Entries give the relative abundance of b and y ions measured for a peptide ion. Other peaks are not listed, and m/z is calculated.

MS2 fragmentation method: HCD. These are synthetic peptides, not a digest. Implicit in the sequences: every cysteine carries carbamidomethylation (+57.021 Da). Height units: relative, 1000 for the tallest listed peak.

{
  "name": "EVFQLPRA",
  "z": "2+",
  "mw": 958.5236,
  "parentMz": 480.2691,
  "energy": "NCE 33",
  "mass_to_charge": [731.420, 456.293, 343.209, 584.352, 229.118, 246.156, 366.214],
  "abundance": [1000, 920, 800, 690, 200, 60, 50],
  "assignment": ["y6+", "y4+", "y3+", "y5+", "b2+", "y2+", "y6++"]
}

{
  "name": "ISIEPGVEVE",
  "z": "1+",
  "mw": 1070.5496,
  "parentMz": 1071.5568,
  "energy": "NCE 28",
  "mass_to_charge": [629.314, 696.393, 825.435, 443.250, 758.357, 924.504, 201.123, 376.171, 597.324, 247.129],
  "abundance": [1000, 100, 60, 50, 50, 30, 20, 20, 20, 10],
  "assignment": ["y6+", "b7+", "b8+", "b4+", "y7+", "b9+", "b2+", "y3+", "b6+", "y2+"]
}

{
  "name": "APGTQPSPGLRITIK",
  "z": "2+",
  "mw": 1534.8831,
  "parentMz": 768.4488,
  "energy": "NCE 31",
  "mass_to_charge": [1081.673, 732.930, 455.225, 897.588, 1209.731, 1367.801, 147.113, 169.097, 327.166, 684.404, 695.396, 984.620, 226.119, 260.197, 541.340, 638.854, 639.310, 361.245, 1389.785],
  "abundance": [1000, 274, 255, 157, 78, 78, 59, 59, 59, 59, 59, 59, 39, 39, 39, 39, 39, 20, 20],
  "assignment": ["y10+", "y14++", "b5+", "y8+", "y11+", "y13+", "y1+", "b2+", "b4+", "y13++", "b14++", "y9+", "b3+", "y2+", "y10++", "b13++", "b7+", "y3+", "b14+"]
}

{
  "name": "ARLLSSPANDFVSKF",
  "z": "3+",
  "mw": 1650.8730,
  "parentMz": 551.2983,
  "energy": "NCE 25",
  "mass_to_charge": [628.378, 512.759, 513.272, 480.282, 381.213, 627.350, 856.420, 166.086, 363.219, 796.468, 742.377, 294.181, 541.346, 454.314, 398.737, 1025.537, 428.714, 586.807, 927.457, 455.759, 314.179, 314.692, 556.275, 1024.510, 1271.674, 636.341, 679.857, 910.510, 1172.606, 228.146, 341.230, 371.692, 743.904, 1358.706],
  "abundance": [1000, 670, 510, 440, 410, 290, 260, 250, 250, 240, 180, 170, 160, 150, 130, 120, 90, 90, 80, 70, 50, 50, 50, 50, 40, 30, 30, 30, 30, 20, 20, 20, 20, 20],
  "assignment": ["b6+", "y9++", "b10++", "y4+", "y3+", "y5+", "y7+", "y1+", "b7++", "b8+", "y6+", "y2+", "b5+", "b4+", "b8++", "b10+", "y7++", "b11++", "y8+", "b9++", "y5++", "b6++", "y10++", "y9+", "b12+", "b12++", "b13++", "b9+", "b11+", "b2+", "b3+", "y6++", "b14++", "b13+"]
}

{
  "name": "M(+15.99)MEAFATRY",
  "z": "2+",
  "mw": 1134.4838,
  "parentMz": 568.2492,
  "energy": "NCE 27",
  "mass_to_charge": [857.415, 728.373, 657.336, 279.083, 510.267, 408.126, 988.456, 439.230, 479.163, 477.712, 338.182, 626.231, 329.171],
  "abundance": [1000, 940, 630, 520, 500, 450, 190, 170, 150, 70, 60, 30, 10],
  "assignment": ["y7+", "y6+", "y5+", "b2+", "y4+", "b3+", "y8+", "y3+", "b4+", "b8++", "y2+", "b5+", "y5++"]
}

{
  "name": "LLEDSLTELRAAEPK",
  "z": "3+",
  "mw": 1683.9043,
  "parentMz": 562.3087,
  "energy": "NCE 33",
  "mass_to_charge": [729.875, 244.166, 665.354, 227.175, 786.417, 607.841, 1014.558, 721.380, 507.783, 147.113, 564.325, 784.468, 913.510, 1329.701, 671.383, 392.737, 515.282, 1127.642, 1214.674, 187.108, 356.218, 373.208, 457.259, 656.859, 772.409, 444.245, 471.245],
  "abundance": [1000, 900, 380, 320, 300, 290, 150, 140, 110, 100, 80, 70, 70, 70, 50, 30, 30, 30, 30, 20, 20, 20, 20, 20, 20, 10, 10],
  "assignment": ["y13++", "y2+", "y12++", "b2+", "y14++", "y11++", "y9+", "b13++", "y9++", "y1+", "y10++", "y7+", "y8+", "y12+", "y6+", "y7++", "y5+", "y10+", "y11+", "y3++", "b3+", "y3+", "y8++", "b12++", "b7+", "y4+", "b4+"]
}

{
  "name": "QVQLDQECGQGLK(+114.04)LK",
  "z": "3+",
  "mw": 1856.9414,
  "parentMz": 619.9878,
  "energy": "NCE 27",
  "mass_to_charge": [672.440, 857.520, 502.335, 695.343, 1017.551, 751.885, 260.197, 147.113, 509.279, 228.134, 615.419, 800.499, 815.914, 1146.594, 356.193, 584.304, 712.362, 469.277, 637.830, 573.800, 429.264, 400.753, 865.449, 308.213, 336.724, 1058.457, 1243.537, 1274.652, 1356.621, 1389.679, 799.883],
  "abundance": [1000, 650, 420, 400, 340, 290, 270, 200, 200, 190, 190, 180, 140, 140, 120, 120, 120, 80, 80, 70, 60, 40, 40, 20, 20, 20, 20, 20, 20, 20, 10],
  "assignment": ["y5+", "y7+", "y3+", "y11++", "y8+", "y12++", "y2+", "y1+", "y8++", "b2+", "y4+", "y6+", "y13++", "y9+", "b3+", "b5+", "b6+", "b4+", "y10++", "y9++", "y7++", "y6++", "y14++", "y4++", "y5++", "b9+", "b11+", "y10+", "b12+", "y11+", "b13++"]
}

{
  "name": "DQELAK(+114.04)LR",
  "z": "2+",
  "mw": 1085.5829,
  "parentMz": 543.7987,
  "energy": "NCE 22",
  "mass_to_charge": [601.378, 843.505, 244.093, 373.135, 714.462, 530.341, 486.219, 288.203, 557.257, 175.119, 799.394, 486.285, 912.479, 422.256],
  "abundance": [1000, 990, 780, 720, 700, 450, 320, 250, 180, 160, 110, 100, 90, 50],
  "assignment": ["y4+", "y6+", "b2+", "b3+", "y5+", "y3+", "b4+", "y2+", "b5+", "y1+", "b6+", "y7++", "b7+", "y6++"]
}